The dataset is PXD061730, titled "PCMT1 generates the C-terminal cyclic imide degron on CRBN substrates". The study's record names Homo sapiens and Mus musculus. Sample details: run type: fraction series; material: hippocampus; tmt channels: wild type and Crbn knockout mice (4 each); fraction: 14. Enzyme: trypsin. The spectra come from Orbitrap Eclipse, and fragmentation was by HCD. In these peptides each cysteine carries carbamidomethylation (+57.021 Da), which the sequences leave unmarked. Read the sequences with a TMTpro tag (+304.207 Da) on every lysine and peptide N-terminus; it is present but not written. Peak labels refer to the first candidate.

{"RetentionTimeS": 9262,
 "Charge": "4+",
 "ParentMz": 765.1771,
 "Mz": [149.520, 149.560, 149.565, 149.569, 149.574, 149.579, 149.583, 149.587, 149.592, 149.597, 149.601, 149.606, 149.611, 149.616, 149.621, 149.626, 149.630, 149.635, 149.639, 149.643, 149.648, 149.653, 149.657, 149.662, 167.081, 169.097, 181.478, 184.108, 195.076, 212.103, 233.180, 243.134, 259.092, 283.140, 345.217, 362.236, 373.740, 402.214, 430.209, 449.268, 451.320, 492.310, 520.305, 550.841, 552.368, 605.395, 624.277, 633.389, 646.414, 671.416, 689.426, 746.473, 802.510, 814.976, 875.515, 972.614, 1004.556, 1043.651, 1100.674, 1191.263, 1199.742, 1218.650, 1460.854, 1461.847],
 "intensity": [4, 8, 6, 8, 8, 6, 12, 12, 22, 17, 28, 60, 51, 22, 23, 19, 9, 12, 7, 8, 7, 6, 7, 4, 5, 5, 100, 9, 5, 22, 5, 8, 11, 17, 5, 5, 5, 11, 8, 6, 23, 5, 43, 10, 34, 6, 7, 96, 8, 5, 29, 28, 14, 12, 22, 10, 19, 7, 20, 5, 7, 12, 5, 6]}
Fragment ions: {"y1": 451.320, "y2": 552.368, "y3": 689.426, "y3 2+": 345.217, "y4": 802.510, "y6": 972.614, "y7": 1043.651, "y8": 1100.674, "y8 2+": 550.841, "y9": 1199.742, "y11": 1460.854, "y13 2+": 814.976, "b1": 362.236, "b2": 449.268, "b3": 520.305, "b4": 633.389, "b5": 746.473, "b6": 875.515, "b7": 1004.556, "b9": 1218.650, "y3-H2O": 671.416, "a3": 492.310, "a4": 605.395, "int(PA)": 169.097, "int(PN-CO)": 184.108, "int(PN)": 212.103, "int(LE)": 243.134, "int(EE)": 259.092, "int(NPA)": 283.140, "int(PANF)": 430.209, "y11 13C": 1461.847}
Candidate sequences:
#1 GSALLEEVDPNPANFVGAGIIHTK 99%
Modifications: only the fixed ones | Molecular formula: C125[13C]14H223N31[15N]4O41 | Intensity explained: 50% | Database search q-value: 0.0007 | Cleavage: one end was not made by the enzyme | Order not fixed by the main ion series: V8-D9, P10-N11, P12-A13, N14-F15, G19-I20